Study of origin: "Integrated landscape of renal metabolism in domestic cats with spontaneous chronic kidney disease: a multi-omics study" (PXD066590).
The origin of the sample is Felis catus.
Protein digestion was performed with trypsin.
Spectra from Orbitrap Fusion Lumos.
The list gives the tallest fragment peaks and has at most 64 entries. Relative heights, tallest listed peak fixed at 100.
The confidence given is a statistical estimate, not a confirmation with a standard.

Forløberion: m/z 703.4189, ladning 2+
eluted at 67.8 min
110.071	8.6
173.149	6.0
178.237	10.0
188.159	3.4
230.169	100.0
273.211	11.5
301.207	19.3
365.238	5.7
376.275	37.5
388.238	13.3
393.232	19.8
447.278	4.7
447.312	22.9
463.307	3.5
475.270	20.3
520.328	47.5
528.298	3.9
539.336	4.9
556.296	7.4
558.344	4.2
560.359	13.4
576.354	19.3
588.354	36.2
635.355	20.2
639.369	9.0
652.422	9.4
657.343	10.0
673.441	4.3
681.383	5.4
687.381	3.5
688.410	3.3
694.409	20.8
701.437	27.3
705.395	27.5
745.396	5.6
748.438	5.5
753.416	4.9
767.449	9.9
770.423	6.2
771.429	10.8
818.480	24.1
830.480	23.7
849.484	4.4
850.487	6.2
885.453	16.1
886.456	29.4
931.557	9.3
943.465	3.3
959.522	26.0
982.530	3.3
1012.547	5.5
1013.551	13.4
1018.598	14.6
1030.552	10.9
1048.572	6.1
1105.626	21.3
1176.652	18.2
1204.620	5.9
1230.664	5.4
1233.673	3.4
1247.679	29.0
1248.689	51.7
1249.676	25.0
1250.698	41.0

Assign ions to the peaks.
230.17 -> tag ion, 376.28 -> y1, 588.35 -> b4, 705.40 -> y4, 701.44 -> b5, 959.52 -> b7, 818.48 -> y5, 830.48 -> b6, 447.31 -> y2, 1105.63 -> y8, 694.41 -> precursor-H2O++, 475.27 -> b3, 576.35 -> y3, 301.21 -> b1, 1018.60 -> y7, 560.36 -> a4, 388.24 -> b2, 273.21 -> a1, 1030.55 -> b8, 931.56 -> y6, 1012.55 -> b8-H2O, 447.28 -> a3, 673.44 -> a5, 558.34 -> y3-H2O, 687.38 -> y4-H2O

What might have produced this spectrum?
[TMT6plex]-ASSLIEEAK[TMT6plex] (near certain)

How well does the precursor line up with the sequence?
Calculated m/z 703.4188 implies an error of +0.2 ppm.

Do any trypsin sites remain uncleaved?
The peptide contains none.

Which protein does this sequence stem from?
Talin 1 (TLN1, A0ABI7X3Y4), residues 1179 to 1187.

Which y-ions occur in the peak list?
y1, y2, y3, y4, y5, y6, y7 and y8.